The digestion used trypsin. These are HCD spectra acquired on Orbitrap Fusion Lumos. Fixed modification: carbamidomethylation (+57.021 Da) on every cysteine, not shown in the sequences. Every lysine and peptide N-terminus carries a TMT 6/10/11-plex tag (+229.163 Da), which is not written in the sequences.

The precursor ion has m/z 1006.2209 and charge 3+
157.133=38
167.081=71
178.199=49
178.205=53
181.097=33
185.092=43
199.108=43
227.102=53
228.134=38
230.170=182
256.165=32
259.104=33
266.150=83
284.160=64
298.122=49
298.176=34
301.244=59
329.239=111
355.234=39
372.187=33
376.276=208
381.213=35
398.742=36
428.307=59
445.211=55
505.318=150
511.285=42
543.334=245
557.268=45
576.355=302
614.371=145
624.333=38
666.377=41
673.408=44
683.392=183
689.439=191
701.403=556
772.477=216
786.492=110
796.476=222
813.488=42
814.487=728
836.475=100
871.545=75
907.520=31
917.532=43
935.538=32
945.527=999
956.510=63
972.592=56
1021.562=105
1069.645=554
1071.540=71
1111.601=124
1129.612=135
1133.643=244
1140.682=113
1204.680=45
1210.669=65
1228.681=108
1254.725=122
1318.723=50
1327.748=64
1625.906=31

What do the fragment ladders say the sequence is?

A neutral mass of 3015.641 Da follows from the precursor at m/z 1006.2209 with charge 3+.

Here is the y series, read from the C-terminus and starting from water plus a proton (19.018):
y1 376.276: +357.258 = K(+229.16)
y2 505.318: +129.042 = E
y3 576.355: +71.037 = A
y4 689.439: +113.084 = L/I
y5 836.475: +147.036 = M(+15.99)
y6 935.538: +99.063 = V
y8 1133.643: +198.105 = a gap that may be P + T (this step gives no order)
y9 1204.680: +71.037 = A
y10 1318.723: +114.043 = N
Difference between MH+ and the last y ion: 1697.93 = a gap of unknown composition

Start at 1.007 (a proton) and follow the b series from the N-terminus:
b1 329.239: +328.232 = V with the terminal +229.16
b2 428.307: +99.068 = V
b3 543.334: +115.027 = D
b4 614.371: +71.037 = A
b5 701.403: +87.032 = S
b6 814.487: +113.084 = L/I
b7 945.527: +131.040 = M
b9 1129.612: +184.085 = a gap that may be P + S (this step gives no order)
b10 1228.681: +99.069 = V
b11 1327.748: +99.067 = V

Joining the ladders at b 1327.748 and y 1318.723: 371.18 = a gap of unknown composition

So far the sequence reads VVDASLM[184.085 Da]VV[371.18 Da]NA[198.105 Da]VM(+15.99)LAEK, with masses in place of the unread parts. I and L are not distinguished.

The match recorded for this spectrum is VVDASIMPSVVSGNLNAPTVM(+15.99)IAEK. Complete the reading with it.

Gap 184.085 -> PS (184.085)
Gap 371.18 -> SGNL (371.180)
Gap 198.105 -> PT (198.100)
Total: 3015.639 Da calculated, 3015.641 Da from the precursor.

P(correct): 99%
Fragment matches: internal PS-H2O at 167.081, internal PT-H2O at 181.097, internal PS at 185.092, internal PT at 199.108, internal NL at 228.134, whole tag at 230.170, internal SGN at 259.104, internal PSV-H2O at 266.150, internal PSV at 284.160, internal PTV at 298.176, a1 at 301.244, b1 at 329.239, internal SGNL at 372.187, y1 at 376.276, b2 at 428.307, internal PTVM(+15.99) at 445.211, y2 at 505.318, b3 at 543.334, y3 at 576.355, b4 at 614.371, a5 at 673.408, b5-H2O at 683.392, y4 at 689.439, b5 at 701.403, y5-CH4SO at 772.477, a6 at 786.492, b6-H2O at 796.476, b6 at 814.487, y5 at 836.475, y6-CH4SO at 871.545, y6-H2O at 917.532, y6 at 935.538, b7 at 945.527, y7-CH4SO at 972.592, y8-CH4SO at 1069.645, b9-H2O at 1111.601, b9 at 1129.612, y8 at 1133.643, y9-CH4SO at 1140.682, y9 at 1204.680, b10-H2O at 1210.669, b10 at 1228.681, y10-CH4SO at 1254.725, y10 at 1318.723, b11 at 1327.748, y14-CH4SO at 1625.906